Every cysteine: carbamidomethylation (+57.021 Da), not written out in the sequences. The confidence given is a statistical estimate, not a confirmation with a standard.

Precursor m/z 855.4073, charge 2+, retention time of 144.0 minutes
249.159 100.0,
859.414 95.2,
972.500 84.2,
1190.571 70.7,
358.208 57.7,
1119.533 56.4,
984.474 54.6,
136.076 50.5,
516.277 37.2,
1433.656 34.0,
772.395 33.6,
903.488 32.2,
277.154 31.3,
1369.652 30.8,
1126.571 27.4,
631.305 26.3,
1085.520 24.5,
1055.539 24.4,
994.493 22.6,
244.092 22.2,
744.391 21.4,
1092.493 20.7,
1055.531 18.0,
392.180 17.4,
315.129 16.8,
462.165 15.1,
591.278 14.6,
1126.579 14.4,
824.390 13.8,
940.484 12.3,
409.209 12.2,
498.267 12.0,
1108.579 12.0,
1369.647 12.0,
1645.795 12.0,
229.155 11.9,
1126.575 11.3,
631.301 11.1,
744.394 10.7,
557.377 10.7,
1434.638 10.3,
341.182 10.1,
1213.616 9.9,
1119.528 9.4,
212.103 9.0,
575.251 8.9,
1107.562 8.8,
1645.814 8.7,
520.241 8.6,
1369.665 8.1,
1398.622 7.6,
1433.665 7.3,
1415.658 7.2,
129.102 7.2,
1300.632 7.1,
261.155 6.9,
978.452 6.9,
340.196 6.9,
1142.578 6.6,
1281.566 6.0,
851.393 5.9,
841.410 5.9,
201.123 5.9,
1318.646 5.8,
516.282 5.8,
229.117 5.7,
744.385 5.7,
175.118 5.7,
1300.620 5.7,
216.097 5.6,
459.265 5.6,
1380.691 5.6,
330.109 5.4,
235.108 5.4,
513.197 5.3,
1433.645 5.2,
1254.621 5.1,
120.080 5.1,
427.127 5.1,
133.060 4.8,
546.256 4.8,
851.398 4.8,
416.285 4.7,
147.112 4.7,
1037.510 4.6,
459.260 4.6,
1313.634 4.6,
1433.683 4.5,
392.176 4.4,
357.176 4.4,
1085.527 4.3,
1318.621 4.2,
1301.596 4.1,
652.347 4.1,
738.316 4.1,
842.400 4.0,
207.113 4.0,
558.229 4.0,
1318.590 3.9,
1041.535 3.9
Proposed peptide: YIDQAM(ox)LDLDGTPNK
Confidence: low, 50%
Competing matches: YIDQAM(ox)IDLDGTPNK (low, 50%)
These differ only by I and L, which have the same mass.
Measured neutral mass: 1708.800 Da
Explained peaks (first sequence):
  129.102 y1-H2O
  136.076 imm. Y
  147.112 y1
  201.123 internal-ID-CO
  212.103 internal-PN
  216.097 internal-DQ-CO
  229.117 internal-ID
  244.092 internal-DQ
  249.159 a2
  261.155 y2
  277.154 b2
  315.129 internal-DQA
  340.196 y3-H2O
  341.182 y3-NH3
  357.176 internal-IDQ
  358.208 y3
  392.180 b3
  459.260 y4
  462.165 internal-DQAM(ox)
  498.267 y5-H2O
  516.277 y5
  520.241 b4
  591.278 b5
  631.305 y6
  738.316 b6
  744.391 y7
  841.410 y8-H2O
  842.400 y8-NH3
  851.398 b7
  859.414 y8
  972.500 y9
  1055.539 y10-CH4SO
  1119.533 y10
  1126.575 y11-CH4SO
  1190.571 y11
  1300.620 y12-H2O
  1301.596 y12-NH3
  1318.621 y12
  1369.652 y13-CH4SO
  1415.658 y13-H2O
  1433.656 y13

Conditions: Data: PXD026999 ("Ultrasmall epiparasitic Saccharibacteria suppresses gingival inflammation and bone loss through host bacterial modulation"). Organism: Schaalia odontolytica. Sample conditions: material: cell wall; medium: brain heart infusion (BHI) broth; time: 24 h growth; extract: mutanolysin-released cell wall proteins. The digesting enzyme was trypsin. Tandem mass spectra were obtained on Orbitrap Fusion.